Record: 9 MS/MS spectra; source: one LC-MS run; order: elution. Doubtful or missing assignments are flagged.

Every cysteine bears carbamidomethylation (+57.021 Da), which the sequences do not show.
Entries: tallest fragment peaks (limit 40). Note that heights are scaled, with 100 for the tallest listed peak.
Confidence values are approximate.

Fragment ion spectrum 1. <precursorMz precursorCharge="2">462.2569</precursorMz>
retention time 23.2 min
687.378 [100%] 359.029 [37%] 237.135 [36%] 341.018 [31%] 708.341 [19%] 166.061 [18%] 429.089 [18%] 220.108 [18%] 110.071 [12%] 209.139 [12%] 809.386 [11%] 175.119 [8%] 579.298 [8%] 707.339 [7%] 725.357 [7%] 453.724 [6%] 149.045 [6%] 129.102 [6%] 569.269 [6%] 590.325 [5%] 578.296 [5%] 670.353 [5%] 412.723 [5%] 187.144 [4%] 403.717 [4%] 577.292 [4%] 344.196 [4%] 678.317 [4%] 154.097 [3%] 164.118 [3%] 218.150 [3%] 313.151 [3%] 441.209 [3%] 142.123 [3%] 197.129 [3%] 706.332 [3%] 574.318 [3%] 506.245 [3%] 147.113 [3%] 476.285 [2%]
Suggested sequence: VHPNTLSR (highly likely, 90%)
Calculated monoisotopic mass: 922.4985 Da
Annotated peaks: 110.07 -> imm. H | 175.12 -> y1 | 209.14 -> a2 | 237.14 -> b2 | 313.15 -> PNT internal | 344.20 -> y6++ | 403.72 -> y7-H2O++ | 412.72 -> y7++ | 476.29 -> y4 | 590.33 -> y5 | 670.35 -> y6-NH3 | 687.38 -> y6

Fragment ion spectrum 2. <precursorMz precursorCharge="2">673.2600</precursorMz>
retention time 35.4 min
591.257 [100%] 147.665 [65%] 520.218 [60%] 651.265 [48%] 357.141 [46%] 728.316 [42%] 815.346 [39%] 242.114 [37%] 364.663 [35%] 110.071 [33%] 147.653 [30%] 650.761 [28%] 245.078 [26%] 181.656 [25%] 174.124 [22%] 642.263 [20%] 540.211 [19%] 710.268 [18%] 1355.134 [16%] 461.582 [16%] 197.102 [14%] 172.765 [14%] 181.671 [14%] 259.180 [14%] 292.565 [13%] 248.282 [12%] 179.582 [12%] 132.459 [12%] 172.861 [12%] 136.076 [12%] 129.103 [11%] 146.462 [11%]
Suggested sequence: no confident match

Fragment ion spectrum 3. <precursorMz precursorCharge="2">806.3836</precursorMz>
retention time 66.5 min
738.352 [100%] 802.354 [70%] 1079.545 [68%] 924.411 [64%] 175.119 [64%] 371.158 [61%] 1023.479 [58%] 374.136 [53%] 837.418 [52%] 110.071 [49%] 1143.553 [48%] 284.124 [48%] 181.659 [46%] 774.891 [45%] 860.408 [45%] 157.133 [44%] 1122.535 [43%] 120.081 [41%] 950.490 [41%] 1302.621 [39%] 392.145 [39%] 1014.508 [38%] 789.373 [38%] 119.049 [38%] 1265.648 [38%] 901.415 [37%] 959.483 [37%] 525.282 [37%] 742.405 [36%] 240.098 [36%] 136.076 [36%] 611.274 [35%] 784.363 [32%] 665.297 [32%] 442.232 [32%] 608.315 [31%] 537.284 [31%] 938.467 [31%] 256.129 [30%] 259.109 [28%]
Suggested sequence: unknown

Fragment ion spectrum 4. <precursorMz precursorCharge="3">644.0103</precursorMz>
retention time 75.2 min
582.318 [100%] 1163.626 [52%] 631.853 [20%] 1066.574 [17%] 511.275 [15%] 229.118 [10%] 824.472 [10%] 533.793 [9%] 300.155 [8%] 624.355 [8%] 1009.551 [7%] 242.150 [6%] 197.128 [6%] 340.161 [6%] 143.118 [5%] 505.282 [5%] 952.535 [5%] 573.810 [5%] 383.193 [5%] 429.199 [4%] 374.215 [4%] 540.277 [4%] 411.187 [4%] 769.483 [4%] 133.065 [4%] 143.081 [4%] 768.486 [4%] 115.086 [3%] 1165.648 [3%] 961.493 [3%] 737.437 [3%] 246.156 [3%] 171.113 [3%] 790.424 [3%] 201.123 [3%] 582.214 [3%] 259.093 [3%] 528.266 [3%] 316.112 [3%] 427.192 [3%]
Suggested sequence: no reliable match

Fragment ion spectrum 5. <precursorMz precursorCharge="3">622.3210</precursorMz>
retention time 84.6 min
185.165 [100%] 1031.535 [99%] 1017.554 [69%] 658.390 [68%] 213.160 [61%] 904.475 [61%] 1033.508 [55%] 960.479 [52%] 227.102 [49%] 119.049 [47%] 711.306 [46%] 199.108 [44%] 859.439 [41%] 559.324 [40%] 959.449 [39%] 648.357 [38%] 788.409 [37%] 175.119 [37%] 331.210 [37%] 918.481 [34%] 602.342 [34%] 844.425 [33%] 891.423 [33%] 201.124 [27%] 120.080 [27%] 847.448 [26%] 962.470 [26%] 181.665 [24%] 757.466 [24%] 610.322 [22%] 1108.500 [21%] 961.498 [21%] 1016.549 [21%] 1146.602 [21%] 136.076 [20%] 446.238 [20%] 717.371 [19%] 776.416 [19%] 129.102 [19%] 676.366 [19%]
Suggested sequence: MGWHAQPTAQVVLDGVR (highly likely, 90%)
Calculated monoisotopic mass: 1863.9414 Da
Annotated peaks: 175.12 -> y1 | 331.21 -> y3 | 446.24 -> y4 | 559.32 -> y5 | 658.39 -> y6 | 711.31 -> b6 | 757.47 -> y7 | 1108.50 -> b10
Likely interfering peptide: VLATAADWGALR (2+), giving 213.16 -> b2 | 602.34 -> y5 | 717.37 -> y6 | 788.41 -> y7 | 859.44 -> y8 | 1031.54 -> y10

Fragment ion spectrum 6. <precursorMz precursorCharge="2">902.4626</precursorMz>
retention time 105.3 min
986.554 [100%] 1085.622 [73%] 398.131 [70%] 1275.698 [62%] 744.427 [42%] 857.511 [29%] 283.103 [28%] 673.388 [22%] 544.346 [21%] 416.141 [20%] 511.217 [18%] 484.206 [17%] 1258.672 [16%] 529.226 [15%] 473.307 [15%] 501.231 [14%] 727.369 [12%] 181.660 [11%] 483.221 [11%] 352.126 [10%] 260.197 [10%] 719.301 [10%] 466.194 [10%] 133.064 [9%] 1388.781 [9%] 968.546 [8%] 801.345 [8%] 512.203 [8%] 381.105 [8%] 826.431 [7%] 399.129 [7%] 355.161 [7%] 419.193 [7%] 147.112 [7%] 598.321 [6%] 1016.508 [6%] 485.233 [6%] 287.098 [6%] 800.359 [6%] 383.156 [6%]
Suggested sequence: RMAMNDVETAALIVGGR (about even, 45%); something unlisted (about even, 55%)
Annotated peaks: 719.30 -> b6 | 800.36 -> b7-H2O | 801.35 -> b7-NH3 | 857.51 -> y9 | 968.55 -> y10-H2O | 986.55 -> y10 | 1085.62 -> y11

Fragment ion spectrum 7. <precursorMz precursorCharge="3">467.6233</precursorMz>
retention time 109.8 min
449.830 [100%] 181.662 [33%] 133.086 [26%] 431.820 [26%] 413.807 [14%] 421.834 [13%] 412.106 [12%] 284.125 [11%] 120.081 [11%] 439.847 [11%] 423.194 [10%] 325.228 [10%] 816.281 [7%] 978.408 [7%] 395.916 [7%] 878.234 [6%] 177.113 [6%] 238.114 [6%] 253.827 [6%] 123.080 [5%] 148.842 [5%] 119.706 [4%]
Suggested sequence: unknown

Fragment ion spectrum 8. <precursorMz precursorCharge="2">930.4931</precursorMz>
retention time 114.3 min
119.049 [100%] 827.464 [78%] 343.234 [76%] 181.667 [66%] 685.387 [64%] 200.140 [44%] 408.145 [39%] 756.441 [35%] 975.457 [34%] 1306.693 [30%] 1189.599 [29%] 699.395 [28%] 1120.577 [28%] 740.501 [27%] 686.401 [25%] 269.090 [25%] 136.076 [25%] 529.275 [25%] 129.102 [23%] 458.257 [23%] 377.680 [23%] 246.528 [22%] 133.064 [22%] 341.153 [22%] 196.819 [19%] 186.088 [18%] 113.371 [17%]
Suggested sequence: none found

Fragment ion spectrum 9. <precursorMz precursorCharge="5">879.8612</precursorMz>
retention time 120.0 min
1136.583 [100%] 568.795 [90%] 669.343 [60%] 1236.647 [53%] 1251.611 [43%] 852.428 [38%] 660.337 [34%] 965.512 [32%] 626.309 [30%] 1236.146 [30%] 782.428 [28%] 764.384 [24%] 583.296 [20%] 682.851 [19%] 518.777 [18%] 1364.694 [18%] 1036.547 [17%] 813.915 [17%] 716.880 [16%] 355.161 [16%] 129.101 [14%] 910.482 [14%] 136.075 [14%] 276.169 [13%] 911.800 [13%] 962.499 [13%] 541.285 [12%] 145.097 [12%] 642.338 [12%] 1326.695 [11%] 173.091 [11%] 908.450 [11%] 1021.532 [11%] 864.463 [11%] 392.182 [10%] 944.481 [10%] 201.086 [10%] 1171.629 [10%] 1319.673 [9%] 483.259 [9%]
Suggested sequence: unidentified

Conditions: Species sampled: Mycobacterium tuberculosis H37Rv. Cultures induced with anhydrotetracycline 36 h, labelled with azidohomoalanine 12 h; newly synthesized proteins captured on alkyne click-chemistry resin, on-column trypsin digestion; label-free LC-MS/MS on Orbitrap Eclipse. enzyme=trypsin. The experiment used Orbitrap Eclipse as its mass spectrometer.